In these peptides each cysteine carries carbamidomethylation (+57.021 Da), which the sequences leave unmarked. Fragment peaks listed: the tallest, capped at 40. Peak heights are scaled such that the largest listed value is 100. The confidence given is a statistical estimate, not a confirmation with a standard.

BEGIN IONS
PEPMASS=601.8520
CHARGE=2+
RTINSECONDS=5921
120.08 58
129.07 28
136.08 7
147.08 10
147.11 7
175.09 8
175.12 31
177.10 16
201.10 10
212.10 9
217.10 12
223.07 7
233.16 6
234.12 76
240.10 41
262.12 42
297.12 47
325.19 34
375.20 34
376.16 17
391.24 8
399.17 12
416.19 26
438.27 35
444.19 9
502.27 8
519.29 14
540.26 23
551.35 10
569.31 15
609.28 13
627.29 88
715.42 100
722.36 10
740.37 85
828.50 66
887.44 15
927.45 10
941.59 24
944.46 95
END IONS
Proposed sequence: NFILPVQLMK (almost certain, 99%)
PTMs: none; Elemental formula: C57H95N13O13S; Calculated monoisotopic mass: 1201.6893 Da; Explained intensity: 45%; Observed mass: 1201.689 Da
Peak assignments: 715.42 is y6; 234.12 is a2; 828.50 is y7; 120.08 is imm(F); 262.12 is b2; 438.27 is internal LPVQ; 325.19 is internal PVQ; 375.20 is b3; 941.59 is y8; 569.31 is internal PVQLM; 519.29 is y4; 502.27 is y4-NH3; 391.24 is y3; 147.11 is y1

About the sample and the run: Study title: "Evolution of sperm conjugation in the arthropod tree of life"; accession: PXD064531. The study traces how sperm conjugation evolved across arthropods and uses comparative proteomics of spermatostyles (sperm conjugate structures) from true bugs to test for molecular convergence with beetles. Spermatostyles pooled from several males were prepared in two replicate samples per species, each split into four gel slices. Conditions of this sample: organism: Cuerna striata; material: spermatostyles (pooled from several males); extract: SDS-PAGE gel slice, in-gel tryptic digest; fraction: gel slice 3. Protein digestion was performed with trypsin. The mass spectrometer used for acquisition was Orbitrap Fusion Lumos.